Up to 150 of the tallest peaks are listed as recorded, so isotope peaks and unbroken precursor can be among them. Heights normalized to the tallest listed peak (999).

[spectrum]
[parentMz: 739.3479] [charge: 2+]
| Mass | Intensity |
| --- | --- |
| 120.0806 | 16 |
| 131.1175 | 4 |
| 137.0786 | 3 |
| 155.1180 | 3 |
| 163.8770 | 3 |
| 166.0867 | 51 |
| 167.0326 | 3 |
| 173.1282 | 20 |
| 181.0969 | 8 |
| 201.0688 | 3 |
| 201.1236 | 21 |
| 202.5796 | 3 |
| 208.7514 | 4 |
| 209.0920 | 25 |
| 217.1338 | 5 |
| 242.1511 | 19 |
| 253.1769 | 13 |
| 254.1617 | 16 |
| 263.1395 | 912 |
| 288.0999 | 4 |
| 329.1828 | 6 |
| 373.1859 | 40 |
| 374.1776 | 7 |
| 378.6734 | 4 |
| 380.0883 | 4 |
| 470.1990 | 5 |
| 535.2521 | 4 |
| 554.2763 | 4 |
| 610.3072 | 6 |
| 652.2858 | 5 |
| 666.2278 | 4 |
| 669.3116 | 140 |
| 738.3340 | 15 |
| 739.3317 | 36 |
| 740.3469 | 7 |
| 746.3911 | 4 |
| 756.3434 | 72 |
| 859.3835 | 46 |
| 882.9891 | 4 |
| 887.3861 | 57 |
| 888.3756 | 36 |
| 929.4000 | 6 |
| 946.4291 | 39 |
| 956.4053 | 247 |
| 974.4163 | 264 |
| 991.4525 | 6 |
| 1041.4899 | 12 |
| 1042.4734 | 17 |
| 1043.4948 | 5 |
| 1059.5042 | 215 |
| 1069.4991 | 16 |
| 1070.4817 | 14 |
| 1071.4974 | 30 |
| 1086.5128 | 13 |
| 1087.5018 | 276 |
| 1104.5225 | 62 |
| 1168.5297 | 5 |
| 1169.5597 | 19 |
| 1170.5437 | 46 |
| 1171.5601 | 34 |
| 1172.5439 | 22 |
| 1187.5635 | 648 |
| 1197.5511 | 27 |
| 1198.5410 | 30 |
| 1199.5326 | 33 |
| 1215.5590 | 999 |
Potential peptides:
#1 RPNWDSMSLQPF	0.99
Theoretical neutral mass: 1476.6820 Da
Precursor error: -0.5 ppm
Matched intensity: 88%
Bond coverage: 8 of 11
Precursor neutral mass: 1476.681 Da
Peptide ends: one end was not made by the enzyme
Order not fixed by the main ion series: R1-P2, N3-D5
Fragment ions:
m/z 120.08: imm(F)
m/z 166.09: y1
m/z 173.13: int(SL-CO)
m/z 201.12: int(SL)
m/z 242.15: int(LQ)
m/z 254.16: b2
m/z 263.14: y2
m/z 329.18: int(SLQ)
m/z 373.19: y3-H2O
m/z 378.67: b6++
m/z 535.25: b9-H2O++
m/z 652.29: b5-NH3
m/z 669.31: b5
m/z 756.34: b6
m/z 859.38: a7
m/z 887.39: b7
m/z 956.41: b8-H2O
m/z 974.42: b8
m/z 1059.50: a9
m/z 1069.50: b9-H2O
m/z 1070.48: b9-NH3
m/z 1087.50: b9
m/z 1187.56: a10
m/z 1197.55: b10-H2O
m/z 1198.54: b10-NH3
m/z 1215.56: b10

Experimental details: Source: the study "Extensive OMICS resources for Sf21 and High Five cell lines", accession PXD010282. Species listed for the study: Spodoptera frugiperda and Trichoplusia ni. Experimental condition: strain: High Five; material: cells; extract: tryptic peptides, high pH reversed-phase prefractionated; method: MaxQuant Andromeda peak list, HCD FTMS. enzyme=trypsin. Fragments with a clear isotope pattern were recalculated as singly charged ions.